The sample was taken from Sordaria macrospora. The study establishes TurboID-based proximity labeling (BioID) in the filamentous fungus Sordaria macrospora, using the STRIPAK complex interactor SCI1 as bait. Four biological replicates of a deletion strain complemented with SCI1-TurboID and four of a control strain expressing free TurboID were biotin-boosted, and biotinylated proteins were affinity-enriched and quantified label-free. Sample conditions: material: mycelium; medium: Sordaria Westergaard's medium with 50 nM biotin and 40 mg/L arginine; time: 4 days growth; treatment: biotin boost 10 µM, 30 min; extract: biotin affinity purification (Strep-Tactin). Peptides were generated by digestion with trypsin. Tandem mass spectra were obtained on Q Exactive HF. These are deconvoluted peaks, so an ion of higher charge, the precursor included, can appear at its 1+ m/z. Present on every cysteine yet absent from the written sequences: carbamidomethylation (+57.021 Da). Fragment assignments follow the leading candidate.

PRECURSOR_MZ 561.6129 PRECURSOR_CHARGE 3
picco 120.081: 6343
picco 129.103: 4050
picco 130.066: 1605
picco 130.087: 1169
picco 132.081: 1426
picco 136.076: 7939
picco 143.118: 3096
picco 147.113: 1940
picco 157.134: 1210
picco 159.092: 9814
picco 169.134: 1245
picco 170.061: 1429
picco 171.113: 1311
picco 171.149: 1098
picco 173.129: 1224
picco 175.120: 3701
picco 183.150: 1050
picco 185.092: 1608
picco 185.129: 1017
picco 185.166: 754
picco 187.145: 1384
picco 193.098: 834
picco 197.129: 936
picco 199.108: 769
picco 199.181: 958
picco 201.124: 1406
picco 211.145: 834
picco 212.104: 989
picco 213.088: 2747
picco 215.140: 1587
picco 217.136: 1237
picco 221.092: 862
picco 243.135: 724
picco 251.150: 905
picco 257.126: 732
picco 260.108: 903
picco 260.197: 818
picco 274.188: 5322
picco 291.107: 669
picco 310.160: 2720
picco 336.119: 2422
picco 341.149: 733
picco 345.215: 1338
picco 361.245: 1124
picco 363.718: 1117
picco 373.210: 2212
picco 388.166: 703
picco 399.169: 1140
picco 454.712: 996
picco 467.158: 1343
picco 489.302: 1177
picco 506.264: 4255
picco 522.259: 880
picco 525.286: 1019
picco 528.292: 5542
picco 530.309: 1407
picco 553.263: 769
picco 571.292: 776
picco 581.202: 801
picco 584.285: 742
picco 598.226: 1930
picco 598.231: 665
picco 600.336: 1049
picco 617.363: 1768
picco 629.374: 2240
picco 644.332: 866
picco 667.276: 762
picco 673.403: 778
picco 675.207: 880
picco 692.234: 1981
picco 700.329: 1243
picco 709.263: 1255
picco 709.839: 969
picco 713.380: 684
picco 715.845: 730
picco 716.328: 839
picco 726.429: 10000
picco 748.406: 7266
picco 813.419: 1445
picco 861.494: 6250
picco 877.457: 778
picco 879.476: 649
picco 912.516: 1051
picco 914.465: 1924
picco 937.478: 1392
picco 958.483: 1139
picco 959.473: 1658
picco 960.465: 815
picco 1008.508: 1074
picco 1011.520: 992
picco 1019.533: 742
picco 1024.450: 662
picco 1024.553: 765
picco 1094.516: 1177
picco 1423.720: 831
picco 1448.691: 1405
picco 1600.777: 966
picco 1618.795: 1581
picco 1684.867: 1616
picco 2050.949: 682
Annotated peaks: y1 +K 147.113, y2 +L 260.197, y3 +T 361.245, y4 +Q 489.302, y5 +Q 617.363, y6 +M 748.406, y7 +I 861.494, b4 467.158, b5 +N 581.202, b6 +Q 709.263, y1-H2O 129.103, y1-NH3 130.087, y5-NH3 600.336, b6-NH3 692.234, internal GYD 336.119, internal MQQ 388.166, Imm-Y 136.076
Putative IDs:
- MGYDNQIIMQQTLK	almost certain, 99%
Theoretical neutral mass: 1681.8168 Da | Precursor mass error: +0.1 ppm | Share of listed intensity explained: 24% | Bond coverage: 10 of 13 | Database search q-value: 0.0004 | Source protein: Biotin carboxylase (SMACR_09567, A0A8S8ZG96) | Taxon: Sordaria macrospora | Observed mass: 1681.817 Da